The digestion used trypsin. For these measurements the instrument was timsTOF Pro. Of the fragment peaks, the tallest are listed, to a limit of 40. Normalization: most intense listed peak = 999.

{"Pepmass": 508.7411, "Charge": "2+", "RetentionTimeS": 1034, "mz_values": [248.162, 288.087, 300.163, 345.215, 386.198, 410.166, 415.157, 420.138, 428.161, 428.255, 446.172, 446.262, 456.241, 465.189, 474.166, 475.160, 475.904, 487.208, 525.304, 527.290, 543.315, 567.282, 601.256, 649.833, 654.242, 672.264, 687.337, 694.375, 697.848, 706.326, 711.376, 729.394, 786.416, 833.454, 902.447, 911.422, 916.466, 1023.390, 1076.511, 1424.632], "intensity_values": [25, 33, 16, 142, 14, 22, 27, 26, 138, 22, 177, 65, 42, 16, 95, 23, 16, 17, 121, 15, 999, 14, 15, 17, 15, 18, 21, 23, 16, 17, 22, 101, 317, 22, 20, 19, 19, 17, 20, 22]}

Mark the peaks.
543.315 -> y(5), 786.416 -> y(7), 345.215 -> y(3), 525.304 -> y(5)-H2O, 729.394 -> y(6), 474.166 -> b(4), 446.262 -> y(4), 288.087 -> b(3), 248.162 -> y(2), 428.255 -> y(4)-H2O, 672.264 -> b(6)

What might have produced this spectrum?
DDGWPTPTK
Confidence in the match: confident, 99%

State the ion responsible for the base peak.
m/z 543.315 is y(5): the last 5 residues (PTPTK), charge 1+.

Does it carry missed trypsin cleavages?
Zero missed sites.

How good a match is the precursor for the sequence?
theoretical_mz=508.7378; error=+6.5 ppm.

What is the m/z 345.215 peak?
The ion observed at m/z 345.215 is y(3). It represents the last 3 residues (PTK), charge 1+.